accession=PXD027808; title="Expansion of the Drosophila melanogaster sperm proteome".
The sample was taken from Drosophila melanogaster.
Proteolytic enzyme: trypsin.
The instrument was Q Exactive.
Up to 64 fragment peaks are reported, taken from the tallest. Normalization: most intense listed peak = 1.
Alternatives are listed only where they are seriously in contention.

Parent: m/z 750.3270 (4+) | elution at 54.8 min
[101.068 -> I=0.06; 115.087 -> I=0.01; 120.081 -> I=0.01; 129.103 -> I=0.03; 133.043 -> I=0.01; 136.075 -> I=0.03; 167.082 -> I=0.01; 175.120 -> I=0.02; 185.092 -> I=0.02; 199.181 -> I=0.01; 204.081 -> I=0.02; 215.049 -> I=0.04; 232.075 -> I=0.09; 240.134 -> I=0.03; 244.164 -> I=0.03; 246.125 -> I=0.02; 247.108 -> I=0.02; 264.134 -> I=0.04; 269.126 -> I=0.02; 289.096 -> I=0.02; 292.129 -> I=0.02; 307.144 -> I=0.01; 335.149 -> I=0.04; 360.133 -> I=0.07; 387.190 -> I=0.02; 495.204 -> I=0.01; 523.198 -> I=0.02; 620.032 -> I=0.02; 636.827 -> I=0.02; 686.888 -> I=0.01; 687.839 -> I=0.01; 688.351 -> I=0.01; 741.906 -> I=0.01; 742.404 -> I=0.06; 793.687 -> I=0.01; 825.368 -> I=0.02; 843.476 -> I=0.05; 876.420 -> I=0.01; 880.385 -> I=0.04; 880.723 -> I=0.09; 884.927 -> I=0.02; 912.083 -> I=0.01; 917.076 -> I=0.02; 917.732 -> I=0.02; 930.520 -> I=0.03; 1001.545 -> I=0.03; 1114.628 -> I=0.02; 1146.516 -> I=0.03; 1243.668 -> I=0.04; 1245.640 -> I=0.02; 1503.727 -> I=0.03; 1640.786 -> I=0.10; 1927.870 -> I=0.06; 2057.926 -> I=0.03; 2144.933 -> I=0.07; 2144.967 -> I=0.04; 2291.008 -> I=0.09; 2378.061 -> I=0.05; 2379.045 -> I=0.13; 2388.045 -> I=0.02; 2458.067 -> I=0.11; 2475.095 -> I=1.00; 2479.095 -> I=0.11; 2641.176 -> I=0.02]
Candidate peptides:
#1 AC[Carbamidomethyl]QYPSFSEC[Carbamidomethyl]QHEELNTSRPIEC[Carbamidomethyl]R 99%
Molecular formula: C123H188N38O44S3 | Explained intensity: 32% | Cleavages seen: 14 of 23 | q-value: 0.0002 | Residues the ladder does not order: A1-C2, E9-C10, L15-E22
Explained peaks:
- immonium F, 120.081
- immonium C(cam), 133.043
- immonium Y, 136.075
- y1, 175.120
- a2, 204.081
- b2, 232.075
- y2, 335.149
- b3, 360.133
- a4, 495.204
- b4, 523.198
- y11++, 687.839
- y19+++, 793.687
- y14-NH3++, 876.420
- y21+++, 880.385
- y21+++ isotope, 880.723
- y14++, 884.927
- y18++, 1146.516
- y10, 1245.640
- y12, 1503.727
- y13, 1640.786
- y16, 2057.926
- y17, 2144.933
- y19, 2379.045
- y20-H2O, 2458.067
Likely co-fragmented peptide: EKELASPVLNIC[Carbamidomethyl]K, charge 2, m/z 750.91; its peaks: y2 307.144, b3 387.190, y7 843.476, y9 1001.545, y10 1114.628, y11 1243.668